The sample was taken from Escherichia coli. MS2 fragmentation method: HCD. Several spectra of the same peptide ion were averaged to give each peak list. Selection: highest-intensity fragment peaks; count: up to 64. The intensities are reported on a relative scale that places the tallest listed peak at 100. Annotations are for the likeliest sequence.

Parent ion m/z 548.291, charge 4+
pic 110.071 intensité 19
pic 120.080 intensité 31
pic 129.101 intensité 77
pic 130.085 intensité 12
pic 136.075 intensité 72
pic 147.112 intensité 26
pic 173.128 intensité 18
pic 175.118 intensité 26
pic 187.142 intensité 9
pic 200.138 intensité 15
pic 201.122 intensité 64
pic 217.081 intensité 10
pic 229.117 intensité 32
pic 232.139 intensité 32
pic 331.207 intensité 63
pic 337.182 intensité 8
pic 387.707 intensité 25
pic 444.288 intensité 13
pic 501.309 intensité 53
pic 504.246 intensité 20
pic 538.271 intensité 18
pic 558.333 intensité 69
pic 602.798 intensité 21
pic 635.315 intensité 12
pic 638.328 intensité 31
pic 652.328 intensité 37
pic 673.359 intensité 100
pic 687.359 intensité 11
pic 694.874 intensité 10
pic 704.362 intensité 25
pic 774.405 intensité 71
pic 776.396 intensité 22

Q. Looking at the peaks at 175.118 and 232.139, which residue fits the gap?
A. For a gap of 57.021, the match is glycine (G), with residue mass 57.021.

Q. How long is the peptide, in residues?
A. It has 21 residues.

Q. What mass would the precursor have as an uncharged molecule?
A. 2189.135 Da [(m/z − 1.00728) × 4].

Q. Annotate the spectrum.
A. SI-CO internal (173.128) | y1 (175.118) | AK internal (200.138) | SI internal (201.122) | TN(+0.98) internal (217.081) | EV internal (229.117) | y2 (232.139) | y3 (331.207) | y7++ (337.182) | y8++ (387.707) | y4 (444.288) | y5 (501.309) | b4 (504.246) | b10++ (538.271) | y6 (558.333) | b11++ (602.798) | b12++ (652.328) | y7 (673.359) | b6 (704.362) | y8 (774.405)

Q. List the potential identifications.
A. KLM(+15.99)DSIAKGDEVLTN(+0.98)GGLVGR - 0.99

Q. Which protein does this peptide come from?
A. Sec translocon accessory complex subunit YajC (yajC, P0ADZ7), residues 51 to 71.